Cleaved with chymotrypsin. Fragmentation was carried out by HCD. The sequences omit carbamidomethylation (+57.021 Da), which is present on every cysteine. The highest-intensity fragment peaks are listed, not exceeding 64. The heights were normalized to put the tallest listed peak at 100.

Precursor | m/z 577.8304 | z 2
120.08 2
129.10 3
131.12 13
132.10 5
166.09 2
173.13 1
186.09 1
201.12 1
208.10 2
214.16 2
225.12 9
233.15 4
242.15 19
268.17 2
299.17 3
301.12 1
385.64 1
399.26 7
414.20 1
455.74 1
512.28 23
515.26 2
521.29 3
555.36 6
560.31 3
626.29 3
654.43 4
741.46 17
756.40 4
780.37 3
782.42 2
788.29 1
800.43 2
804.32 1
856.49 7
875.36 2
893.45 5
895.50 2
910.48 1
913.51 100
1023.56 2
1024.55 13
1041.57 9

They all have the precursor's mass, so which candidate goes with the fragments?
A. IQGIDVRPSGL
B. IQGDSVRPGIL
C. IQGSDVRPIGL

IQGDSVRPGIL, option B. Match counts for b and y ions: 9 for A, 17 for B and 13 for C.

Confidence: 0.99
Fragment annotation: 913.51 y9, 512.28 b10(2+), 242.15 b2, 741.46 y7, 1024.55 y10-17, 225.12 b2-17, 1041.57 y10, 856.49 y8, 399.26 y4, 555.36 y5, 893.45 b9-17, 132.10 y1, 756.40 b7, 654.43 y6, 299.17 b3, 521.29 y10(2+), 214.16 a2, 268.17 int. PGI, 1023.56 b10, 895.50 y9-18, 186.09 int. QG, 910.48 b9, 455.74 b9(2+), 301.12 int. QGD, 414.20 b4